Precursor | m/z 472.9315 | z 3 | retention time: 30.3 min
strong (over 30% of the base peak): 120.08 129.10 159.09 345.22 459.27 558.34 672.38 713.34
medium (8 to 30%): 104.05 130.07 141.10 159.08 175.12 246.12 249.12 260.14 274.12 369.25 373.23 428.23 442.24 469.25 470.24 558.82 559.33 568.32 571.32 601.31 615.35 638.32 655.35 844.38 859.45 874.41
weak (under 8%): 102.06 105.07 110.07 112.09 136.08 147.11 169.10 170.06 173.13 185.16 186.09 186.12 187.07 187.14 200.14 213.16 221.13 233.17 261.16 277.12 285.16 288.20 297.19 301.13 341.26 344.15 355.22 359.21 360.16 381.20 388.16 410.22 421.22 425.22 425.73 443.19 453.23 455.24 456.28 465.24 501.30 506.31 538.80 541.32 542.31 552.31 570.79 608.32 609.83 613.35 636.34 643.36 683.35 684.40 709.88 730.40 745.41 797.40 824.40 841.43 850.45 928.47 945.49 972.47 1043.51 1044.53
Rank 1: MKLVSWNVNGLR
How sure: very high
Modified residues: none
Elemental formula: C63H105N19O16S
Backbone bonds with an ion: 11 of 11
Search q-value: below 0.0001
Measured neutral mass: 1415.773 Da
Fragment assignments:
459.27: y4
558.34: y5
672.38: y6
345.22: y3
159.09: W immonium
175.12: y1
104.05: M immonium
559.33: b5
442.24: y4-NH3
859.45: b7
655.35: y6-NH3
246.12: int(SW-CO)
274.12: int(SW)
260.14: b2
373.23: b3
745.41: b6
945.49: y8
185.16: int(LV-CO)
541.32: b5-H2O
421.22: b7-H2O^2
388.16: int(SWN)
841.43: b7-H2O
355.22: b3-H2O
341.26: int(KLV)
928.47: y8-NH3
643.36: y11^2
301.13: int(WN)
285.16: int(NGL)
112.09: R-NH3 immonium
213.16: int(LV)
288.20: y2

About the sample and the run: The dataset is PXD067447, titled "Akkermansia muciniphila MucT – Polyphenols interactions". Species of origin: Akkermansia muciniphila ATCC BAA-835. The sample: strain: MucT (ATCC BAA-835); material: cells; medium: basal medium; treatment: vehicle control; time: 12 h. The digest was prepared with trypsin. Run on Orbitrap Exploris 480, fragmented with HCD.